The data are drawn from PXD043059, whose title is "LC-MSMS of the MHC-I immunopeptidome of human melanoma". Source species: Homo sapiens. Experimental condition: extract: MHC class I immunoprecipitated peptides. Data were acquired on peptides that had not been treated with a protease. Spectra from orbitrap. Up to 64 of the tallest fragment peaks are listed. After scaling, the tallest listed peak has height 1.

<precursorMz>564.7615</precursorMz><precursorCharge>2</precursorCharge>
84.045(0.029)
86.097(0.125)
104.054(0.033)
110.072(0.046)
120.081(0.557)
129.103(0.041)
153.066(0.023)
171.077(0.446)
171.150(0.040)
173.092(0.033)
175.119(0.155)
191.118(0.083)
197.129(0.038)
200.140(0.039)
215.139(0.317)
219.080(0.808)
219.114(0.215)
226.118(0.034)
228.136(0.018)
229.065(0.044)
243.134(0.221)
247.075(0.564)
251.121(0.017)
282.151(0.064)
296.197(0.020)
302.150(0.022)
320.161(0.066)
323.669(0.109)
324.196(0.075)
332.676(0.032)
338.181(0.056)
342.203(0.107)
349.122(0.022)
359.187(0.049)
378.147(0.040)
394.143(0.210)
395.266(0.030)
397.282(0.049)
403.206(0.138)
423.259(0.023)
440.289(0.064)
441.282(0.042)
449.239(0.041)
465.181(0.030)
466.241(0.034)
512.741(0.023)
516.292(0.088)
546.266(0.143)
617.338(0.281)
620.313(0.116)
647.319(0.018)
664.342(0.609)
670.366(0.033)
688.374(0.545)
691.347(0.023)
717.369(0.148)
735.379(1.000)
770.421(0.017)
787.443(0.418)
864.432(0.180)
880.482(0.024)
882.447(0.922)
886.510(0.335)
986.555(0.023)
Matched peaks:
ion	m/z
y1 +R	175.12
y2 +Y	338.18
y3 +Q	466.24
y4^2 +P	282.15
y5 +T	664.34
y5^2	332.68
y6 +A	735.38
y7 +F	882.45
b2 +DM	247.08
b3 +F	394.14
b4 +A	465.18
y4-17	546.27
y5-17	647.32
y5-18^2	323.67
y6-18	717.37
y6-18^2	359.19
y7-18	864.43
b2-18	229.07
a2	219.08
AT internal	173.09
FA-28 internal	191.12
FA internal	219.11
PQ internal	226.12
FAT-18 internal	302.15
FAT internal	320.16
immonium Q-17	84.05
immonium M	104.05
immonium F	120.08
Assignment: DMFATPQYR (0.99)
Chemical formula: C50H73N13O15S; Precursor error: +1.3 ppm; Explained intensity: 61%; Backbone bonds with an ion: 7 of 8; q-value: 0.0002; Observed mass: 1127.508 Da; Order not fixed by the main ion series: D1-M2